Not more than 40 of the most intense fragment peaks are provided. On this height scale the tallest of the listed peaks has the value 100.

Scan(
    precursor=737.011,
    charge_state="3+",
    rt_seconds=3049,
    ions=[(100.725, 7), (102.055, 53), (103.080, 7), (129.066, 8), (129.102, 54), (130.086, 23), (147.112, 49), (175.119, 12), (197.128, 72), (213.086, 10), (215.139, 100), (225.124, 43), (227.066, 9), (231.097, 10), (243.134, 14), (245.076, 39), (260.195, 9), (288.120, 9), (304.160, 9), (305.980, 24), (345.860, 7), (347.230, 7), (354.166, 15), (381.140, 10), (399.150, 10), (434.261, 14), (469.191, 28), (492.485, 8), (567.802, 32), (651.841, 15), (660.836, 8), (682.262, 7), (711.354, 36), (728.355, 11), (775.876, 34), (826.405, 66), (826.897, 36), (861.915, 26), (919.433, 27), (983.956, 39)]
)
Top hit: ELEDATETADAMNREVSSLK
Probability: 90%
Bonds covered: 12 of 19
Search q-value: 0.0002
Protein match: Myosin-9 (MYH9, P35579)
Organism: Homo sapiens
Measured neutral mass: 2208.011 Da
Residues whose order the peaks leave open: E1-L2, A9-D10, A11-V16
Ion assignments: 102.055 is a1, 129.102 is y1-H2O, 130.086 is y1-NH3, 147.112 is y1, 213.086 is internal TE-H2O, 215.139 is a2, 225.124 is b2-H2O, 227.066 is internal ED-H2O, 231.097 is internal TE, 243.134 is b2, 245.076 is internal ED, 260.195 is y2, 288.120 is internal DAT, 347.230 is y3, 354.166 is b3-H2O, 434.261 is y4, 469.191 is b4-H2O, 567.802 is y10^2, 660.836 is y12^2, 711.354 is y13^2, 775.876 is y14^2, 826.405 is y15^2, 861.915 is y16^2, 919.433 is y17^2, 983.956 is y18^2

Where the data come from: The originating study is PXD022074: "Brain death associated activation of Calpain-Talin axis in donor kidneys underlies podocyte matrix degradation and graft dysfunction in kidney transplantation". organism=Homo sapiens. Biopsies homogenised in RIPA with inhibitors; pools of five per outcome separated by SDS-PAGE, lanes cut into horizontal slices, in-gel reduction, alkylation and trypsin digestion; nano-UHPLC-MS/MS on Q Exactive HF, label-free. The sample: run type: fraction series; material: kidney cortex biopsy, pooled; fraction: gel slice 05. The sample was digested using trypsin. Run on Q Exactive HF.